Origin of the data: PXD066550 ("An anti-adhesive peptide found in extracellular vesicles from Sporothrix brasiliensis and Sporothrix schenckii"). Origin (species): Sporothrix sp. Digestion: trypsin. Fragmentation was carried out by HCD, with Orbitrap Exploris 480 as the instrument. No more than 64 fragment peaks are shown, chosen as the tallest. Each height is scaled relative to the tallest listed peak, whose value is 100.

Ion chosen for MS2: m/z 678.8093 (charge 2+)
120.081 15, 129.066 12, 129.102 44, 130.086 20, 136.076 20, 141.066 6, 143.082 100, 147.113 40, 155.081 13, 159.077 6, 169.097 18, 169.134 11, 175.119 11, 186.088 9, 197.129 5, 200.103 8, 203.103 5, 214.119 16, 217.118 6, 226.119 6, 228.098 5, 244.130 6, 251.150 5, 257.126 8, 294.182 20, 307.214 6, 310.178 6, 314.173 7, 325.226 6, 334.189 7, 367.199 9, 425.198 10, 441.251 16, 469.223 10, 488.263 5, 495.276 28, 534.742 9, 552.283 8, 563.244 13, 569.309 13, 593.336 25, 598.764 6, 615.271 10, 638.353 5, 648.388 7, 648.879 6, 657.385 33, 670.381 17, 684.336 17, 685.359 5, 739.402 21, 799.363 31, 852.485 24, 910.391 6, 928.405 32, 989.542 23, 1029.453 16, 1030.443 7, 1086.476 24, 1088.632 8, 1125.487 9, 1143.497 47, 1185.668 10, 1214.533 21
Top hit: AAAGGTEDDQFFK (near certain)
Formula: C59H85N15O22 | Theoretical neutral mass: 1355.5994 Da | Precursor mass error: +3.5 ppm | Share of listed intensity explained: 58% | Bonds covered: 11 of 12 | Order not fixed by the main ion series: none
Peak identities: {"120.081": "immonium F", "129.066": "int. AG", "129.102": "y1-H2O", "130.086": "y1-NH3", "141.066": "int. GT-H2O", "143.082": "b2", "147.113": "y1", "159.077": "int. GT", "186.088": "int. AGG", "200.103": "int. AAG", "214.119": "b3", "257.126": "int. AAGG", "294.182": "y2", "441.251": "y3", "534.742": "y9-H2O(2+)", "552.283": "y4-NH3", "563.244": "y10-H2O(2+)", "569.309": "y4", "598.764": "y11-H2O(2+)", "684.336": "y5", "799.363": "y6", "910.391": "y7-H2O", "928.405": "y7", "1029.453": "y8", "1086.476": "y9", "1125.487": "y10-H2O", "1143.497": "y10", "1214.533": "y11"}